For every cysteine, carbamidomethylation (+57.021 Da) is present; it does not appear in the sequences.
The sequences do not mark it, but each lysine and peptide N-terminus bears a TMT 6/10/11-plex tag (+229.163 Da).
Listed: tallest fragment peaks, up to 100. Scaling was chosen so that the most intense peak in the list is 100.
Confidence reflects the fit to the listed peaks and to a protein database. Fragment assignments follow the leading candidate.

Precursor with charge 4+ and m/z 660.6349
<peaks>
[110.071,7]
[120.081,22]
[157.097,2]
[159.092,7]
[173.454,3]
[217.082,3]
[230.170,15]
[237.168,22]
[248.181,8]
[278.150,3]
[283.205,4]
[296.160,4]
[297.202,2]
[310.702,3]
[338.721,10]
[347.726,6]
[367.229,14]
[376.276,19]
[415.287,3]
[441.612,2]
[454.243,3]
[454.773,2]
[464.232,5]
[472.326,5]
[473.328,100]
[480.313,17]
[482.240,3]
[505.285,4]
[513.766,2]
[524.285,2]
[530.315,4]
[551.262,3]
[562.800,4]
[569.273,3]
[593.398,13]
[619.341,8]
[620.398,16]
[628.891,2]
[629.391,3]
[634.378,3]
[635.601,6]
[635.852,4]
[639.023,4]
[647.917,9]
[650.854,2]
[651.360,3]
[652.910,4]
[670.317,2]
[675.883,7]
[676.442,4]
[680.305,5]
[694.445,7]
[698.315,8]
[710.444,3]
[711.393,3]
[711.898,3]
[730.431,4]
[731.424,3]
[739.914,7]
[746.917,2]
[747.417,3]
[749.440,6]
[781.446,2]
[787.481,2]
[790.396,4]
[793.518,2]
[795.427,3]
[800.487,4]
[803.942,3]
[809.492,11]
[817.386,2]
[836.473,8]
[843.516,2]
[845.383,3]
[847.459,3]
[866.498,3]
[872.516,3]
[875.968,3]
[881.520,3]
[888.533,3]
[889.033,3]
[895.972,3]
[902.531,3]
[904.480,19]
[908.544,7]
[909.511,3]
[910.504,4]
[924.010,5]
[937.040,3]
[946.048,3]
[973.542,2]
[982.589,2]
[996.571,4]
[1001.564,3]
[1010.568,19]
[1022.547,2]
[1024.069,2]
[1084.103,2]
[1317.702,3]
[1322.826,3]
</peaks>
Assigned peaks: 376.276 = y1 +K, 473.328 = y2 +P, 237.168 = y2^2, 620.398 = y3 +F, 310.702 = y3^2, 749.440 = y4 +E, 836.473 = y5 +S, 1022.547 = y6 +W, 1317.702 = y9 +PPT, 866.498 = y11^2 +GK, 924.010 = y12^2 +D, 973.542 = y13^2 +V, 1024.069 = y14^2 +T, 367.229 = b1 +H, 480.313 = b2 +I, 593.398 = b3 +I, 297.202 = b3^2, 694.445 = b4 +T, 347.726 = b4^2, 793.518 = b5 +V, 908.544 = b6 +D, 454.773 = b6^2, 1322.826 = b8 +GK, 441.612 = b8^3, 710.444 = b9^2 +P, 809.492 = b11^2 +PT, 902.531 = b12^2 +W, 946.048 = b13^2 +S, 1010.568 = b14^2 +E, 1084.103 = b15^2 +F, 731.424 = y4-18, 676.442 = b4-18, 338.721 = b4-18^2, 652.910 = b8-18^2, 800.487 = b11-18^2, 937.040 = b13-18^2, 1001.564 = b14-18^2, 217.082 = internal-SE, 278.150 = internal-PPT-18, 296.160 = internal-PPT, 415.287 = internal-GK, 482.240 = internal-PPTW, 530.315 = internal-DGK, 569.273 = internal-PPTWS, 698.315 = internal-PPTWSE, 110.071 = imm. H, 120.081 = imm. F, 159.092 = imm. W, 230.170 = tag ion
Potential peptides:
1. HIITVDGKPPTWSEFPK [99%]
Monoisotopic mass: 2638.5091 Da
Intensity explained: 68%
Bond coverage: 14 of 16
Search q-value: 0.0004
Measured neutral mass: 2638.510 Da
Residues whose order the peaks leave open: G7-K8, P10-T11

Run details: Sampled organism(s): Homo sapiens. Recorded for this sample: material: sperm from semen; clinical group: normal. Digest: trypsin. Setup: Orbitrap Fusion, HCD.